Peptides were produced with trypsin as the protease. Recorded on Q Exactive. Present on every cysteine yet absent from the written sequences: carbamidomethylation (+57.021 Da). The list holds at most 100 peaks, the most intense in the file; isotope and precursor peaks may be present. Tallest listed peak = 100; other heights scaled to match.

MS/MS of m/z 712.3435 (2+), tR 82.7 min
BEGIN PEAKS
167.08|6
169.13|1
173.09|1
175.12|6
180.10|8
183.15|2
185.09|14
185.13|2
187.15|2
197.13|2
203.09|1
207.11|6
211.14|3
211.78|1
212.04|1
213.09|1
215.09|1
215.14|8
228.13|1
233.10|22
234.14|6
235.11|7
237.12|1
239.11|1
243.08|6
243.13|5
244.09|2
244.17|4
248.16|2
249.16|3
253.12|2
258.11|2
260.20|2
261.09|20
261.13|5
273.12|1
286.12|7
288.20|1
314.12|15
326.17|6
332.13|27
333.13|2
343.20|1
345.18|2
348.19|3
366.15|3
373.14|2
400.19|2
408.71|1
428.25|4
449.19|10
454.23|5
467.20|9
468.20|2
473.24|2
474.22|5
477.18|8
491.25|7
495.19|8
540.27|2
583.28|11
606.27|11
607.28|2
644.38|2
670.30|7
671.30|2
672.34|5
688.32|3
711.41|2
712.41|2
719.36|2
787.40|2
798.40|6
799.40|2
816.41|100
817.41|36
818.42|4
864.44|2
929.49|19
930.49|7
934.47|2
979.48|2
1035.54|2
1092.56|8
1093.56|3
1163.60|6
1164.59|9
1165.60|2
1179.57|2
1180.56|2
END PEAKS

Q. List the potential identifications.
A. EMAYIPLDQESK
Match confidence: confident, 99%

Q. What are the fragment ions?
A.
ion	m/z
y2	234.14
y4	491.25
y5	606.27
y6	719.36
y7	816.41
y7^2+	408.71
y8	929.49
y9	1092.56
y10	1163.60
b2	261.09
b3	332.13
b4	495.19
y3-H2O	345.18
y4-H2O	473.24
y4-NH3	474.22
y7-H2O	798.40
b2-H2O	243.08
b3-H2O	314.12
b4-H2O	477.18
a2	233.10
a4	467.20
int(IP-CO)	183.15
int(MA)	203.09
int(AY-CO)	207.11
int(IP)	211.14
int(AY)	235.11
int(DQ)	244.09
int(QE)	258.11
int(PLD)	326.17
int(AYI)	348.19
int(MAY)	366.15
int(DQE)	373.14
int(PLDQ)	454.23
int(PLDQE)	583.28
int(PLDQES)	670.30
b3 iso1	333.13
a4 iso1	468.20
y5 iso1	607.28
int(PLDQES) iso1	671.30
y7-H2O iso1	799.40
y7 iso1	817.41
y8 iso1	930.49
y9 iso1	1093.56

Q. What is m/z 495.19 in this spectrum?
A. Peak m/z 495.19 -> b4: the first 4 residues (EMAY), charge 1+.

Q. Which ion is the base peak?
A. For m/z 816.41, the assignment is y7: the last 7 residues (PLDQESK), charge 1+.

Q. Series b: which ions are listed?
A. b2, b3 and b4.